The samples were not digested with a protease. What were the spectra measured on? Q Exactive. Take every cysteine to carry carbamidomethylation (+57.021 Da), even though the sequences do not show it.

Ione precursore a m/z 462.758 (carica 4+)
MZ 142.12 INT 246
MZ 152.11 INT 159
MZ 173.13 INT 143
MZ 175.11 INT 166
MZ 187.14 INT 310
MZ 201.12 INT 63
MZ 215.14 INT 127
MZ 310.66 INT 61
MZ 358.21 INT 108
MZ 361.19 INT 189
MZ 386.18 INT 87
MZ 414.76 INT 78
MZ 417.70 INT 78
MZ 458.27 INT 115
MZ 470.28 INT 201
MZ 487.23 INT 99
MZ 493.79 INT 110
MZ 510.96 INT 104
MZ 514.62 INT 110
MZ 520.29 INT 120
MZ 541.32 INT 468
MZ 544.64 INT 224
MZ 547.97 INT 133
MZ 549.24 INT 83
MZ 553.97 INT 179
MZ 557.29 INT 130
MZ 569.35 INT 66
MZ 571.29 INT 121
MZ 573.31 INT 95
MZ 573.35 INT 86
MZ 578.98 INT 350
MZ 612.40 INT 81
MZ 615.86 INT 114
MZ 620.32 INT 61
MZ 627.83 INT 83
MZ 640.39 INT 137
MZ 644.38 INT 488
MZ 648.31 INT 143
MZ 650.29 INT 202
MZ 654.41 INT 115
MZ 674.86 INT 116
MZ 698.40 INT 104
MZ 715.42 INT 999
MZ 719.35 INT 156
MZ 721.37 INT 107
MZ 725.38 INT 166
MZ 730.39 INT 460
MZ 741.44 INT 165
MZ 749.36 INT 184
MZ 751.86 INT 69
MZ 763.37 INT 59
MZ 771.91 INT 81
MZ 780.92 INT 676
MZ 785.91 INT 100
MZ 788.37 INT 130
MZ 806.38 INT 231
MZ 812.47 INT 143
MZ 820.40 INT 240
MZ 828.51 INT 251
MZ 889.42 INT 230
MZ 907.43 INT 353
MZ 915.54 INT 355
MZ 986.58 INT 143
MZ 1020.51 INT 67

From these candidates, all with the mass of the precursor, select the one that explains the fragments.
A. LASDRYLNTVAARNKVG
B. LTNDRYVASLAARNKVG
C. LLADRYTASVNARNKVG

B
Matched fragment ions of the b and y series: 9 for A, 16 for B and 5 for C.

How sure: confident
Assigned peaks: 715.42: y7+, 644.38: y6+, 915.54: y9+, 578.98: y16+++, 187.14: a2+, 828.51: y8+, 470.28: int. ARNK, 175.11: y2+, 152.11: y3++, 986.58: y10+, 215.14: b2+, 458.27: y9++, 615.86: y12-H2O++, 493.79: y10++, 358.21: y7++, 698.40: y7-NH3+, 487.23: int. TNDR, 386.18: int. NDR, 573.35: y5+, 549.24: int. NDRY, 414.76: y8++, 1020.51: b9+, 763.37: b6+